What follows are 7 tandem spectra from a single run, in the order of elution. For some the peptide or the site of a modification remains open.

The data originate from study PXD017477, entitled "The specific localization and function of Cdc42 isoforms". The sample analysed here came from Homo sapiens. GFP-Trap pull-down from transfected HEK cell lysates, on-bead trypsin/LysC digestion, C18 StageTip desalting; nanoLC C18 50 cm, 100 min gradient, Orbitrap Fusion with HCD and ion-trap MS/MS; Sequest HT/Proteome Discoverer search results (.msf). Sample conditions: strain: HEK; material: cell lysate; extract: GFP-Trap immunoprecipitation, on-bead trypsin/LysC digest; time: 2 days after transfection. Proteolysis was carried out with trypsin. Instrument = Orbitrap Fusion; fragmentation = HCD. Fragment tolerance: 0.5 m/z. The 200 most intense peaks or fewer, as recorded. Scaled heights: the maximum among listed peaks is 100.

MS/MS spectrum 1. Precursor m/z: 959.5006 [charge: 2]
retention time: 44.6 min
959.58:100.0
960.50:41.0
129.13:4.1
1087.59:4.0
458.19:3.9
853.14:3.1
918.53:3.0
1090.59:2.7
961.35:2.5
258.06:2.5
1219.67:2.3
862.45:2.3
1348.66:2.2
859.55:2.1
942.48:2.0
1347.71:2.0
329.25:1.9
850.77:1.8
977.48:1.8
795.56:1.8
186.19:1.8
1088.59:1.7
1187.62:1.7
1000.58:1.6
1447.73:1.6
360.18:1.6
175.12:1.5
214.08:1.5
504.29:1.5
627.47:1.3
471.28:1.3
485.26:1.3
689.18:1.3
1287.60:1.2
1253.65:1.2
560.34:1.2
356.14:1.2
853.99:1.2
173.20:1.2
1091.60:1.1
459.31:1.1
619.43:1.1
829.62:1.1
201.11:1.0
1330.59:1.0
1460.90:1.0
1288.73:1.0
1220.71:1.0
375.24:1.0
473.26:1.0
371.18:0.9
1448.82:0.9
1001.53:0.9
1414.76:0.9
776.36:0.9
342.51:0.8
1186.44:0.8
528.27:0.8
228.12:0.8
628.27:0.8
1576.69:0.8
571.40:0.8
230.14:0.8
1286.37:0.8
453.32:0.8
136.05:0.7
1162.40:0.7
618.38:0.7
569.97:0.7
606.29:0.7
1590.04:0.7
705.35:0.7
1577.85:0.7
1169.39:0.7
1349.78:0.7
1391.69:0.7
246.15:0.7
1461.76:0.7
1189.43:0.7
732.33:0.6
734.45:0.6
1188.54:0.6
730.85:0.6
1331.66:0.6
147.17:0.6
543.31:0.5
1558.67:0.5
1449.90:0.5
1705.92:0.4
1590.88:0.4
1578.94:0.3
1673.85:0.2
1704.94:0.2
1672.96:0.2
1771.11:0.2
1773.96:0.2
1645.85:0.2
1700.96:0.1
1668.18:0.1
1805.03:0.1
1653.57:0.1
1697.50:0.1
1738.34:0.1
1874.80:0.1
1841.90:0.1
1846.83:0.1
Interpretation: NVKEGCTVSPETISLNVK
Reliability: 0.90
Measured neutral mass: 1916.987 Da
Fragment ions:
- y1-H2O+, 129.13
- y1+, 147.17
- a2+, 186.19
- b2+, 214.08
- y2-H2O+, 228.12
- y2+, 246.15
- y3+, 360.18
- b4-H2O+, 453.32
- b4+, 471.28
- y4+, 473.26
- b5+, 528.27
- y5-NH3+, 543.31
- y5+, 560.34
- b7+, 732.33
- y16++, 853.14
- b9+, 918.53
- y9+, 1000.58
- y9+ iso1, 1001.53
- y10+, 1087.59
- y10+ iso1, 1088.59
- y11+, 1186.44
- y12+, 1287.60
- y12+ iso1, 1288.73
- y14+, 1447.73
- y14+ iso1, 1448.82
- b15+, 1558.67
- y15+, 1576.69
- y15+ iso1, 1577.85
- b16+, 1672.96
- b16+ iso1, 1673.85
- y16+, 1704.94

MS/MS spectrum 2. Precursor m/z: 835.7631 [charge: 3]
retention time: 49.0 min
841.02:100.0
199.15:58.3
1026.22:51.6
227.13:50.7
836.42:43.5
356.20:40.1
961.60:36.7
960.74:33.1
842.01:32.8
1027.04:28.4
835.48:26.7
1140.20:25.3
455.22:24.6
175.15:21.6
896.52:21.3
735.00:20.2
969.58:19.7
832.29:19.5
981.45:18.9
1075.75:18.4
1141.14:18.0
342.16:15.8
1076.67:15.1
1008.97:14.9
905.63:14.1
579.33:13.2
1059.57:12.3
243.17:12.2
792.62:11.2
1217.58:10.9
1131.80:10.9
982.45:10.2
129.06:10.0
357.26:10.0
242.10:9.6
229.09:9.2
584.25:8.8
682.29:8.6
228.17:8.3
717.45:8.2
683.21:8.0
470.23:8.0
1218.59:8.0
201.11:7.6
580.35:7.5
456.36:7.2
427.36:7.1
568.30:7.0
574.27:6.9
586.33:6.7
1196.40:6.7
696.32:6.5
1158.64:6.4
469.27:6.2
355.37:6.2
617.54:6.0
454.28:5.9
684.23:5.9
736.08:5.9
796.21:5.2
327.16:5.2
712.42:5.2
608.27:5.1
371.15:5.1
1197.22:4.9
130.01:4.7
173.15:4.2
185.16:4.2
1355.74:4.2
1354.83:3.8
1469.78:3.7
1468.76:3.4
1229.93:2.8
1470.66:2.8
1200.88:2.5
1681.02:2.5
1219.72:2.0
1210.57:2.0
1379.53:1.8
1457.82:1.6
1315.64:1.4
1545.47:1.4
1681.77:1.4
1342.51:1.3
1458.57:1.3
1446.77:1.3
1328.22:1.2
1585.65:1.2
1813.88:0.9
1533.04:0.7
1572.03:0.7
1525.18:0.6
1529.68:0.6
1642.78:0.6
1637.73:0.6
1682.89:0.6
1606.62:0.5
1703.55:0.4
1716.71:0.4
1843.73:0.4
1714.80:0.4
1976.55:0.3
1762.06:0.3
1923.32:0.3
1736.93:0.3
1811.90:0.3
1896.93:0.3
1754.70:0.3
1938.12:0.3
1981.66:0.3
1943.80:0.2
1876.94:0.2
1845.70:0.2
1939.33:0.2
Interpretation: ELQVILESM[+15.9949]VSLTQELCPVAMR
Reliability: 0.80
Measured neutral mass: 2504.267 Da
Fragment ions:
- y1+, 175.15
- b2+, 243.17
- b3+, 371.15
- b4+, 470.23
- y10++, 574.27
- b6+, 696.32
- y15-H2O++ or y15-NH3++, 832.29
- y15++, 841.02
- y16-H2O++, 896.52
- y16++, 905.63
- y17++, 961.60
- b9+, 1059.57
- b10+, 1158.64
- y13+, 1446.77
- y15+, 1681.02

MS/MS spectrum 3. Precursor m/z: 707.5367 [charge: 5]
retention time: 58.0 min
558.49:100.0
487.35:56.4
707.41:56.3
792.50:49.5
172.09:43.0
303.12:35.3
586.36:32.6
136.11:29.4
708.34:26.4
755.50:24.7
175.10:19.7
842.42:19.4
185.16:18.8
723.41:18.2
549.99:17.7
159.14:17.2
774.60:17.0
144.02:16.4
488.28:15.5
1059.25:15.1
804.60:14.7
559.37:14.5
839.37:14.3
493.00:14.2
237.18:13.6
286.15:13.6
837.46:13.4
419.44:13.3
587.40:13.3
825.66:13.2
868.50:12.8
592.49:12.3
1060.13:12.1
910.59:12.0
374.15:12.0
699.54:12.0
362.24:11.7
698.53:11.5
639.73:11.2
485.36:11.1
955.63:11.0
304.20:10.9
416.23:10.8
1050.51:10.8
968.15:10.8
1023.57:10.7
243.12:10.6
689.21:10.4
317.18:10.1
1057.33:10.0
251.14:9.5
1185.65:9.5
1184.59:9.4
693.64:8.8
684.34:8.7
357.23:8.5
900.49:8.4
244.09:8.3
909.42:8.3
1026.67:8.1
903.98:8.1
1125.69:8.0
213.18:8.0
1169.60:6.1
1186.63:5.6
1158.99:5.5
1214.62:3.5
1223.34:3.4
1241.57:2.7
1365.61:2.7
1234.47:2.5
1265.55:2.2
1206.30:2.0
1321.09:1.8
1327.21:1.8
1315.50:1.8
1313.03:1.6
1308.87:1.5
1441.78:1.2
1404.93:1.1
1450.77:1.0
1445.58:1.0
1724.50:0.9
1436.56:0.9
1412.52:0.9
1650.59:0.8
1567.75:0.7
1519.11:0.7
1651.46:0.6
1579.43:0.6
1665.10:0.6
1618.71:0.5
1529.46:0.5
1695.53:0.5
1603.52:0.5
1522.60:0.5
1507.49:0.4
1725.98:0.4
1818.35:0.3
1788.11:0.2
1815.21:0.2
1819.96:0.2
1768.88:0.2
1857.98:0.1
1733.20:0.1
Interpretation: NGMAIIRPPGHHAQHSLM[+15.9949]DGYCM[+15.9949]FNHVAVAAR
Reliability: 0.90
Measured neutral mass: 3532.647 Da
Fragment ions:
- imm(Y), 136.11
- a2+, 144.02
- y3++, 159.14
- b2+, 172.09
- y1+, 175.10
- b3-NH3+, 286.15
- b3+, 303.12
- y3+, 317.18
- b4-NH3+, 357.23
- y7++, 362.24
- b4+, 374.15
- y4+, 416.23
- y8++, 419.44
- y5+, 487.35
- y5+ iso1, 488.28
- y9++, 493.00
- y6+, 586.36
- y6+ iso1, 587.40
- y17+++, 639.73
- y12++, 699.54
- y7+, 723.41
- y8+, 837.46
- b17-H2O++, 900.49
- b17++, 909.42
- y11+, 1234.47

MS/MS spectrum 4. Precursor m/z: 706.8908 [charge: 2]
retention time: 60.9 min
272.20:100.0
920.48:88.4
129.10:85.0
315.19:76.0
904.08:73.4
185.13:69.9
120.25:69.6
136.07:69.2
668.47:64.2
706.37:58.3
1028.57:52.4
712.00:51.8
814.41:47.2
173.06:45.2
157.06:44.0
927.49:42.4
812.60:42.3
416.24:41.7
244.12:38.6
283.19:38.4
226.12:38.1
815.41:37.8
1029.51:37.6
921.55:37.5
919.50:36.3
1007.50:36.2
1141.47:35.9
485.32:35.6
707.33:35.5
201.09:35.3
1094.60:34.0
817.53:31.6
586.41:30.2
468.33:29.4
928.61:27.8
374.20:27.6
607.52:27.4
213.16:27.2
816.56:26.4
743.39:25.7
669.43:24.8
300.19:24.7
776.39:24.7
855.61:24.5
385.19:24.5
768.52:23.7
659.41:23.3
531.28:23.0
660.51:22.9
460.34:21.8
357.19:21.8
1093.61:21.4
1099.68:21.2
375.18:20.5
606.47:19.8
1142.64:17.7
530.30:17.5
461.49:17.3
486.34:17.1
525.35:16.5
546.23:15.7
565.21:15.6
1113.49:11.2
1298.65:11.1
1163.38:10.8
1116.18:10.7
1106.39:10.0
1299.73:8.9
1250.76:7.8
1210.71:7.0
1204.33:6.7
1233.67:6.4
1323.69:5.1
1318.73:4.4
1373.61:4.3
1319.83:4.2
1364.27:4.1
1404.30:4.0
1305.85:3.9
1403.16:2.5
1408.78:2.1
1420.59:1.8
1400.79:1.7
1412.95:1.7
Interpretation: DGVLTLANNVTPAK
Reliability: 0.98
Modified residues: none | Precursor mass error: -0.0 ppm | Explained intensity: 31% | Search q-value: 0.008 | Measured neutral mass: 1411.767 Da
Fragment ions:
- y1-H2O+, 129.10
- b2+, 173.06
- a3+, 244.12
- b3+, 272.20
- y3+, 315.19
- a4+, 357.19
- b4+, 385.19
- y4+, 416.24
- b5-H2O+, 468.33
- y7+, 743.39
- y8+, 814.41
- y9+, 927.49
- y9+ iso1, 928.61
- y10+, 1028.57
- y10+ iso1, 1029.51
- y11+, 1141.47
- y11+ iso1, 1142.64

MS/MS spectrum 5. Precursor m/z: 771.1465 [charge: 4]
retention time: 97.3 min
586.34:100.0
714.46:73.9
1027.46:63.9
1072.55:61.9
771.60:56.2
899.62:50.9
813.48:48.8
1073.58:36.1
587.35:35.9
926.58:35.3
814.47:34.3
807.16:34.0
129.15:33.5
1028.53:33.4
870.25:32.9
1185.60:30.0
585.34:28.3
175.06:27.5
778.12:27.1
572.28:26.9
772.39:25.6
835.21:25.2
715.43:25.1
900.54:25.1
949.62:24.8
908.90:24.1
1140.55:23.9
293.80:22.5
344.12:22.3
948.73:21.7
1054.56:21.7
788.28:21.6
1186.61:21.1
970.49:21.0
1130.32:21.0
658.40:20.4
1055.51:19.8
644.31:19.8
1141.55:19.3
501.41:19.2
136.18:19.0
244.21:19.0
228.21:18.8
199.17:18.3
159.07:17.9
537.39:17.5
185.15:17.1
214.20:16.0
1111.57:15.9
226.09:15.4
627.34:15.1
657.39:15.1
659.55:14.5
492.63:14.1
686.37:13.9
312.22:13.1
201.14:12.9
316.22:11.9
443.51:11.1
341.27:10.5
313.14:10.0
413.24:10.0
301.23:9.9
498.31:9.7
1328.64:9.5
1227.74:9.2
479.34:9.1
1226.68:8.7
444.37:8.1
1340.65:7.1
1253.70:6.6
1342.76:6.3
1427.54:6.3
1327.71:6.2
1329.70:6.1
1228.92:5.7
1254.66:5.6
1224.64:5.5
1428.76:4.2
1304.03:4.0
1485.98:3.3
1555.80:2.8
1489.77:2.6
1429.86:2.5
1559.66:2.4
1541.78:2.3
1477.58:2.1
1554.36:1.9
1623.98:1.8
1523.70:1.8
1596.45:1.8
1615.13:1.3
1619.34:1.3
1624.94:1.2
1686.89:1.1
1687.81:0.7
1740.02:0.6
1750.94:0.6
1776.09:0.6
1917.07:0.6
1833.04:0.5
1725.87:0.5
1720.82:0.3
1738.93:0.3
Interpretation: SDITKLEVDAIVNAANSSLLGGGGVDGCIHR
Reliability: 0.90
Measured neutral mass: 3080.557 Da
Fragment ions:
- y1+, 175.06
- y2+, 312.22
- b3+, 316.22
- b9++, 501.41
- y5+, 585.34
- b6+, 658.40
- y15++, 714.46
- y17++, 807.16
- y19++, 899.62
- y10+, 970.49
- y11+, 1027.46
- y11+ iso1, 1028.53
- b10-H2O+, 1054.56
- b10+, 1072.55
- b10+ iso1, 1073.58
- y12+, 1140.55
- y12+ iso1, 1141.55
- b11+, 1185.60
- b11+ iso1, 1186.61
- y13+, 1253.70
- y13+ iso1, 1254.66
- y14+, 1340.65
- y16+, 1541.78

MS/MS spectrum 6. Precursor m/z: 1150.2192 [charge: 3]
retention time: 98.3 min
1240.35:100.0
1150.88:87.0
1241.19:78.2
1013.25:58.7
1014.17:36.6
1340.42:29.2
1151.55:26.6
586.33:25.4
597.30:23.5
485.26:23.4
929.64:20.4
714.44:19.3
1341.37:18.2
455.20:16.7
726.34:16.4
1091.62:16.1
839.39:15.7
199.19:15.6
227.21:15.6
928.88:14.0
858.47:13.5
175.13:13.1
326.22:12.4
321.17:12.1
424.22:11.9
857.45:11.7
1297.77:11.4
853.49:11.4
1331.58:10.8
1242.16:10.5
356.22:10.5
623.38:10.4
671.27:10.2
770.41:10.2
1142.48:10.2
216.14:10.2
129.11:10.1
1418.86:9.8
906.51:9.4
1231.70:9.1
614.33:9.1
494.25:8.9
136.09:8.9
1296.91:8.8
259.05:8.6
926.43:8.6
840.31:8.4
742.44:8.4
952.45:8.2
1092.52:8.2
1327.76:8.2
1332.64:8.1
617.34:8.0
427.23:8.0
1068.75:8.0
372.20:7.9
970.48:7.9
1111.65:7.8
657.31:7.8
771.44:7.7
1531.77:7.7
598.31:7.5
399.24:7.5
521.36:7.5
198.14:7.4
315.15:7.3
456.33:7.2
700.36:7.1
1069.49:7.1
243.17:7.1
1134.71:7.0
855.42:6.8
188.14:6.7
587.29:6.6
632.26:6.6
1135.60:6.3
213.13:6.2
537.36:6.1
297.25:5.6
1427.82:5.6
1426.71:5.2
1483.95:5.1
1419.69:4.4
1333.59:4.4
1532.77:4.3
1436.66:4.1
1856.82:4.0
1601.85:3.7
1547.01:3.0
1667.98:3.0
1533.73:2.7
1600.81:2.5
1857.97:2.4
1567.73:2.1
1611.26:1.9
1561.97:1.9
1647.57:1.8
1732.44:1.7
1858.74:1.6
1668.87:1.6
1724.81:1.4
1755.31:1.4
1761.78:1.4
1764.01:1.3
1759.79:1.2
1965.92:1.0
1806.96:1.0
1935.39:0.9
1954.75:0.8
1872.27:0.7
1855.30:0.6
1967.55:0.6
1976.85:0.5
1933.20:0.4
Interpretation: LLEEEGVSLPDLEPAPLDSLCSGASAEEPTSHR
Reliability: 0.90
Measured neutral mass: 3447.636 Da
Fragment ions:
- y1+, 175.13
- a2+, 199.19
- b2+, 227.21
- b4++, 243.17
- b3+, 356.22
- y3+, 399.24
- b4+, 485.26
- a5+, 586.33
- y5+, 597.30
- y5+ iso1, 598.31
- b5+, 614.33
- b6+, 671.27
- y6+, 726.34
- a7+, 742.44
- b7+, 770.41
- b8-H2O+, 839.39
- b8-H2O+ iso1, 840.31
- y7+, 855.42
- b8+, 857.45
- y8+, 926.43
- y18++, 928.88
- b9-H2O+, 952.45
- b9+, 970.48
- y20++, 1013.25
- y24++, 1240.35
- y25++, 1296.91
- b26++, 1297.77
- y13+, 1331.58
- y13+ iso1, 1332.64
- y26++, 1340.42
- y15+, 1531.77
- y15+ iso1, 1532.77
- y17+, 1759.79
- y18+, 1856.82
- y18+ iso1, 1857.97

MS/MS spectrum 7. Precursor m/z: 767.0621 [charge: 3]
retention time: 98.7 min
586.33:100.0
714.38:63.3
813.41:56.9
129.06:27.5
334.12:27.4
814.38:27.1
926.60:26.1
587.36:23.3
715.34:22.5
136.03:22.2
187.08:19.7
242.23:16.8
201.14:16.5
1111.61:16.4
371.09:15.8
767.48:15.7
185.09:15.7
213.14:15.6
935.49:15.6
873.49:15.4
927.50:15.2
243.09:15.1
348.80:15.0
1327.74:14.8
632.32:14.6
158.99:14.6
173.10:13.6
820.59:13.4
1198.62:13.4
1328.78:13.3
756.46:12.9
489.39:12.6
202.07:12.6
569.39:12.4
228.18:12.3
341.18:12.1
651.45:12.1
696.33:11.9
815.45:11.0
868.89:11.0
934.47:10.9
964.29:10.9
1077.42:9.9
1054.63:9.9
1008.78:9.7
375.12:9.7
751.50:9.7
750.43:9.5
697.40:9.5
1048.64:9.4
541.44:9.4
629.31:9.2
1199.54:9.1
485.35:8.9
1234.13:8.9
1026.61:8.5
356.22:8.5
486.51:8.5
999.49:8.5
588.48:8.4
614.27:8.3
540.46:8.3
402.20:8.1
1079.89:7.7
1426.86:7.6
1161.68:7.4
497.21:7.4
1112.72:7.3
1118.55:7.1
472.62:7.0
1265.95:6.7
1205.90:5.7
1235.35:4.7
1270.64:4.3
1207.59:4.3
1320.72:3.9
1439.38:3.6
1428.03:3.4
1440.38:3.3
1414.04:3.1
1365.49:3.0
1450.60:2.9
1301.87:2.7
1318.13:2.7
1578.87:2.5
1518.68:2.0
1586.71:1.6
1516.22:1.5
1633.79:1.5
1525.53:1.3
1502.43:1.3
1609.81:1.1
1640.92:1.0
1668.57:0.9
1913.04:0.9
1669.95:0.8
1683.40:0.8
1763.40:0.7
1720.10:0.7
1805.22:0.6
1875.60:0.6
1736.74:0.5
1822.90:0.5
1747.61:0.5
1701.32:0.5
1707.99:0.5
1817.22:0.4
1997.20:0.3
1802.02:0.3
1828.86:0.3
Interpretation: unknown
Measured neutral mass: 2298.164 Da